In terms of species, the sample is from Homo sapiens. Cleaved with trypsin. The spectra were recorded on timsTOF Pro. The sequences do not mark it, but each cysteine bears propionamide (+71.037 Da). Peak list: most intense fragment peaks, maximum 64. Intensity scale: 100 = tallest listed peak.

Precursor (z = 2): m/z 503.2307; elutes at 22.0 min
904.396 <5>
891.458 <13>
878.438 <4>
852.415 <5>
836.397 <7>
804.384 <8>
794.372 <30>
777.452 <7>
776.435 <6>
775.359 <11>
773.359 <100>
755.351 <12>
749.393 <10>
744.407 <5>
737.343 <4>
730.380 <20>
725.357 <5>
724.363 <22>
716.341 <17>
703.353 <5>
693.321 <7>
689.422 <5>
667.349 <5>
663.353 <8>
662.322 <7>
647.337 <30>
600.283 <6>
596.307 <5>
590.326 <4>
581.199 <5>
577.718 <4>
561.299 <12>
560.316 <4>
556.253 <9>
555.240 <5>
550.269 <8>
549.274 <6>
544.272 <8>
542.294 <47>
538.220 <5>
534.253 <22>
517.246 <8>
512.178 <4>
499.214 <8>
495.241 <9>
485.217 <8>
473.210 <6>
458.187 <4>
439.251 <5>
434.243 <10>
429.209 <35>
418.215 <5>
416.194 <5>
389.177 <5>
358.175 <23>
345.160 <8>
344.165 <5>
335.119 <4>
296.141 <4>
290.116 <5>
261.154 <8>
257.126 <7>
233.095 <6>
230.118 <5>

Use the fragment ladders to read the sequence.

The precursor m/z of 503.2307 at charge 2+ translates to a neutral mass of 1004.447 Da.

y series from the C-terminal end, starting value H2O + H+ (19.018):
y2 257.126: +238.108 = possibly H + T
y3 358.175: +101.049 = T
y4 429.209: +71.034 = A
y5 542.294: +113.085 = L/I
y6 716.341: +174.047 = C(+71.04)
y7 773.359: +57.018 = G
y8 904.396: +131.037 = M
From the final y ion to the whole peptide (MH+): 101.06 = T

Stepping through the b ions from the N-terminus, beginning from a proton (1.007):
b2 233.095: +232.088 = possibly M + T
b3 290.116: +57.021 = G

Sequence with mass gaps: TMGCLAT<gap 238.108>. I and L are not distinguished.

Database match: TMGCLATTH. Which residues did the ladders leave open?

The gap of 238.108 is TH, calculated 238.107.
Total: 1004.442 Da calculated, 1004.447 Da from the precursor.

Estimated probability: 99%
Peak identities: {"y2": 257.126, "y3": 358.175, "y4": 429.209, "y5": 542.294, "y6": 716.341, "y7": 773.359, "y8": 904.396, "b2": 233.095, "b3": 290.116, "y7-H2O": 755.351, "internal GCL": 345.160, "internal GCLA": 416.194}